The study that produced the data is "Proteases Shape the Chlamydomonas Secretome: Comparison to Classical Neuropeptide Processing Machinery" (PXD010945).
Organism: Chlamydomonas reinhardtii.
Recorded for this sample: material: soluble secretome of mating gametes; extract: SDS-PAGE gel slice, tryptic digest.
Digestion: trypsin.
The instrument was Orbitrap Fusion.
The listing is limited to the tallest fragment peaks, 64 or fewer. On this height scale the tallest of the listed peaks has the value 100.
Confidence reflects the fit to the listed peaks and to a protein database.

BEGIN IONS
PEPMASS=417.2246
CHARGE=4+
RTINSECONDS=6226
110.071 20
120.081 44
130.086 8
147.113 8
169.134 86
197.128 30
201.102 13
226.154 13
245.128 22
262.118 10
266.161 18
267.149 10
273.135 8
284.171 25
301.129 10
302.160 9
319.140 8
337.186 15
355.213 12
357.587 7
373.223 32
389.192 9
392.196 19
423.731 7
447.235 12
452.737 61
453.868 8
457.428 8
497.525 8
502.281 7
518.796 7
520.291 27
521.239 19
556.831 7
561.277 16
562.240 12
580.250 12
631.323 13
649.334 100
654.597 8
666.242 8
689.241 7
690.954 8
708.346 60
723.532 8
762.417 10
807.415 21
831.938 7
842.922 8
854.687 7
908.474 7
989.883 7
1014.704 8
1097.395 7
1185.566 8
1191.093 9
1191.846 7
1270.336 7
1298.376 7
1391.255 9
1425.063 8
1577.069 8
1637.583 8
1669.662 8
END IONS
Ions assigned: b5+ at 649.334, int. PV-CO at 169.134, y7++ at 452.737, y5+ at 708.346, immonium F at 120.081, b3+ at 373.223, int. PV at 197.128, b4+ at 520.291, y2+ at 284.171, int. PF at 245.128, y6+ at 807.415, immonium H at 110.071, int. PFFE at 521.239, int. PFF at 392.196, y2-H2O+ at 266.161, y4+ at 561.277, b5-H2O+ at 631.323, b2+ at 226.154, y3+ at 447.235, int. FNYH at 562.240, b3-H2O+ at 355.213, int. FN at 262.118, b6+ at 762.417, int. YH at 301.129, y7+++ at 302.160, y1-NH3+ at 130.086, int. YH-CO at 273.135, y1+ at 147.113, b4-H2O+ at 502.281
Potential peptides:
- KPFFEIPVFNYHK: 0.99
Modifications: none; Chemical formula: C84H116N18O18; Calculated mass: 1664.8715 Da; Error: -1.3 ppm; Share of listed intensity explained: 72%; Cleavages seen: 11 of 12; Stretches of unproven order: K1-P2